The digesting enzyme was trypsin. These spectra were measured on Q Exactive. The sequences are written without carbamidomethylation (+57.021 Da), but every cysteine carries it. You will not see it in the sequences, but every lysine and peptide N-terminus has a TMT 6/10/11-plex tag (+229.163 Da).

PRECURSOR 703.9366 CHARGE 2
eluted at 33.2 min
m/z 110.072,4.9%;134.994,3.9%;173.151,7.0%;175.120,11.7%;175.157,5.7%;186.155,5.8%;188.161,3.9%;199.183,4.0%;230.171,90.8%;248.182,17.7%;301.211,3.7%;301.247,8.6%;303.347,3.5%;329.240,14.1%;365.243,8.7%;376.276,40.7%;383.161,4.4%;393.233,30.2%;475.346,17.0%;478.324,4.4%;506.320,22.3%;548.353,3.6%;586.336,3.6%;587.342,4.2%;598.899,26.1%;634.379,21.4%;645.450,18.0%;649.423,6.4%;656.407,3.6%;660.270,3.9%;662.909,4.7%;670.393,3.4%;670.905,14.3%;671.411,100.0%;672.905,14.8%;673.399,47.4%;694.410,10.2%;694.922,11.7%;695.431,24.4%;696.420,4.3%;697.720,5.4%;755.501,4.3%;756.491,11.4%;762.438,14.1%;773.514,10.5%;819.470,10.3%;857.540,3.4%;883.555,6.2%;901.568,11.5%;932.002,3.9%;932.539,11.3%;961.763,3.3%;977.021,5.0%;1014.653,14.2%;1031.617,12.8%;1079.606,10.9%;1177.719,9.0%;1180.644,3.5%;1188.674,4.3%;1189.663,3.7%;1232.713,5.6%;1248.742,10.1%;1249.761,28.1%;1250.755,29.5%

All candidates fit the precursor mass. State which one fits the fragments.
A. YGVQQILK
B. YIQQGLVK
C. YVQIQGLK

B, that is, YIQQGLVK. Matched b and y ions: 4 for A, 13 for B and 4 for C.

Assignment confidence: secure
Fragment annotation:
376.28 y1+
475.35 y2+
645.45 y4+
773.51 y5+
901.57 y6+
1014.65 y7+
393.23 b1+
506.32 b2+
634.38 b3+
762.44 b4+
819.47 b5+
932.54 b6+
1031.62 b7+
756.49 y5-NH3+
365.24 a1+
478.32 a2+
695.43 prec-NH3++
230.17 tag ion